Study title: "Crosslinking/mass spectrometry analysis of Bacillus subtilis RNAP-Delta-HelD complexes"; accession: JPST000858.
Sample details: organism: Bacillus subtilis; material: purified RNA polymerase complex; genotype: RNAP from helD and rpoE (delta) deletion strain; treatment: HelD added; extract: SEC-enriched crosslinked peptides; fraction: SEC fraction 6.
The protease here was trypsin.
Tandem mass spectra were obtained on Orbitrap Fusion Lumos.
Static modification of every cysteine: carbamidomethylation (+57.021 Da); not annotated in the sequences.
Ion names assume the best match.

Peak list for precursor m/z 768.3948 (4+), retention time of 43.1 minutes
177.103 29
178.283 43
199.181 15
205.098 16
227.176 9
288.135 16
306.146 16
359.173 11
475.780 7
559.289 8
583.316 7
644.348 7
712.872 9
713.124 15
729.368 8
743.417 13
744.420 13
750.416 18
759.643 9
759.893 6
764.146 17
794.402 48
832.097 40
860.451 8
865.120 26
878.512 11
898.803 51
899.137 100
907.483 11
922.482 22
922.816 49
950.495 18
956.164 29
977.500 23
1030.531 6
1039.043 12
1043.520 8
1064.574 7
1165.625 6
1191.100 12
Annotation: 899.137: y23+++ iso1 | 898.803: y23+++ | 922.816: y24+++ iso1 | 794.402: y20+++ | 832.097: y21+++ | 956.164: y25+++ | 177.103: a2 | 865.120: y22+++ | 922.482: y24+++ | 750.416: y6 | 764.146: precursor-NH3++++ | 306.146: b3 | 288.135: b3-H2O | 205.098: b2 | 1191.100: y20++ | 359.173: b4-H2O | 878.512: y7 | 559.289: b6-H2O | 729.368: y12++ | 1064.574: y9 | 583.316: y10++ | 1165.625: y10
Candidates, best first:
1. GFTATVIPNRGAWLEYETDAKDVVYVR: 90%
Modifications: none
Monoisotopic mass: 3069.5560 Da
Mass error: -1.9 ppm
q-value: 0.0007
Neutral mass: 3069.550 Da
Order taken from the database: G1-F2, P8-E15, Y16-E17, D19-A20, D22-R27